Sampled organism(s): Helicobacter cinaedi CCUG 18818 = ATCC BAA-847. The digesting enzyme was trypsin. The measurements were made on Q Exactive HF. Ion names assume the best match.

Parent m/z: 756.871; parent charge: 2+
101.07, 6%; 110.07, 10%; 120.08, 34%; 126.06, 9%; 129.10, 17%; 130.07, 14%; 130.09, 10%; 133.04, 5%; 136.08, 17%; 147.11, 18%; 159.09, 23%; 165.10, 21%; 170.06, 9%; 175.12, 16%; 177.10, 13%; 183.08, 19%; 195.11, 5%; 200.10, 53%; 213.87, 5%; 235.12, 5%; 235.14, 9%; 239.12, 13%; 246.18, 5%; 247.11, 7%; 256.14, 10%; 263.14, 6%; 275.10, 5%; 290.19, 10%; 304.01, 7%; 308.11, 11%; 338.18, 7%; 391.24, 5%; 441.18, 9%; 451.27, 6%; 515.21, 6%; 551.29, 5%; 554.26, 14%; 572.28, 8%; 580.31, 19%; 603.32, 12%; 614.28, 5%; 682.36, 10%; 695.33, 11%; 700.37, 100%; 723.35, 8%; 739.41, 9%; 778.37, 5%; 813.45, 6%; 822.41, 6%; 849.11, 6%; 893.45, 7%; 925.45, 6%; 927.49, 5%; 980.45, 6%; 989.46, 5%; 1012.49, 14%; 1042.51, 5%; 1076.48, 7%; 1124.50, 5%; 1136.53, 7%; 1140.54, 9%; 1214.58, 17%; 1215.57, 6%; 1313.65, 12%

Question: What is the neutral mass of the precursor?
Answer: Applying (m/z − 1.00728) × 2 yields 1511.727 Da.

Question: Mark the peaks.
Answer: Imm-Q at 101.07, y1-H2O at 129.10, y1-NH3 at 130.09, y1 at 147.11, b2-NH3 at 183.08, b2 at 200.10, b4-H2O at 338.18, y3 at 391.24, int. PPDM at 441.18, int. PPDMI at 554.26, y5 at 603.32, y6-H2O at 682.36, y6 at 700.37, y7 at 813.45, y8 at 927.49, b10-H2O at 989.46, y9 at 1042.51, y10-NH3 at 1140.54, y11 at 1214.58, y12 at 1313.65

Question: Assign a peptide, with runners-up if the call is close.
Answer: AQVGDDNLPPDMIK
Confidence in the match: almost certain, 99%